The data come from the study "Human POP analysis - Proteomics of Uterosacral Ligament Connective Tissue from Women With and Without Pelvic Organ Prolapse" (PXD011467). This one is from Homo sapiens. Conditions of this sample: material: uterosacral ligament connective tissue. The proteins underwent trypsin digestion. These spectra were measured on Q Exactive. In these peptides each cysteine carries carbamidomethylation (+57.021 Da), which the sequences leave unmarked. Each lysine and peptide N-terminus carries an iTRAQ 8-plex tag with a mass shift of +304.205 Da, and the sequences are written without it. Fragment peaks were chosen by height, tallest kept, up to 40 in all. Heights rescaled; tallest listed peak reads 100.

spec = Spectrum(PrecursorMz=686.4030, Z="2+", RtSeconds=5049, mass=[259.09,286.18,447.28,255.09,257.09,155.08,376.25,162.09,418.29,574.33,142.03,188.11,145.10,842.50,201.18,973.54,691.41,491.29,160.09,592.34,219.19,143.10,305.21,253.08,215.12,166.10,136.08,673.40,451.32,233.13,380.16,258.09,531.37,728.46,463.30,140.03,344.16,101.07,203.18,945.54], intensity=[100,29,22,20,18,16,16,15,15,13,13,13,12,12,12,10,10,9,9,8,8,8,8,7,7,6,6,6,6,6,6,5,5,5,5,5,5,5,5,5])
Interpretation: AAPLQGMLPGL
Reliability: very strong, 99%
Alternatives: none
Modified residues: only the fixed ones
Molecular formula: C55[13C]7H106N15[15N]O16S
Theoretical neutral mass: 1370.7899 Da
Explained intensity: 22%
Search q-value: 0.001
Protein match: Collagen alpha-3(VI) chain (COL6A3, P12111)
Protein positions: 610-620
Organism: Homo sapiens
Termini: one end was not made by the enzyme
What each peak is: 101.07 [imm(Q)], 286.18 [y3], 305.21 [whole tag], 376.25 [b1], 447.28 [b2], 842.50 [b6], 945.54 [a7], 973.54 [b7]